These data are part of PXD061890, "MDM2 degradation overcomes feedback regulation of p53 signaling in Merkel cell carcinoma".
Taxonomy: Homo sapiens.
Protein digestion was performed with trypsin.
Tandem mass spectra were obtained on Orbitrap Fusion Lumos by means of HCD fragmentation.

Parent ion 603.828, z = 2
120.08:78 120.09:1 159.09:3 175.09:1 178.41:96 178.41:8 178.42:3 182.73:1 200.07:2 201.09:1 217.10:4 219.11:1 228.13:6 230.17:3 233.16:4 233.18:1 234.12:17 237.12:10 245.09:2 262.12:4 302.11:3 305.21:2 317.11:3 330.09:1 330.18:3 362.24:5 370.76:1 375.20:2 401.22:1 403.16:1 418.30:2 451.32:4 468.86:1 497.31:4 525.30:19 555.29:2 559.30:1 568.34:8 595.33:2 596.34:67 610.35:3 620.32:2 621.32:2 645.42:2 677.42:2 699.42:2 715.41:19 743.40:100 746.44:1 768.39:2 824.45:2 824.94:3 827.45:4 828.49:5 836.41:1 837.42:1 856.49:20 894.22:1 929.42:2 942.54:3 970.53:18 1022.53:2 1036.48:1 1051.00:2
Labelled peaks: y2 = 237.12 | b1 = 362.24 | b2 = 525.30 | b3 = 596.34 | b4 = 743.40 | b5 = 856.49 | b6 = 970.53 | y2-18 = 219.11 | a2 = 497.31 | a3 = 568.34 | a4 = 715.41 | a5 = 828.49 | a6 = 942.54 | internal-IN = 228.13 | internal-NF-28 = 234.12 | internal-NF = 262.12 | internal-FIN = 375.20 | imm(F) = 120.08 | intact tag = 305.21
Assignment: [TMTpro]-GYAFINFA
Confidence in the match: 0.98
Could also be: nothing close
Elemental formula: C53[13C]7H84N10[15N]2O14; Share of listed intensity explained: 67%; Backbone bonds with an ion: 6 of 7; Species: Homo sapiens; Specificity: one end was not made by the enzyme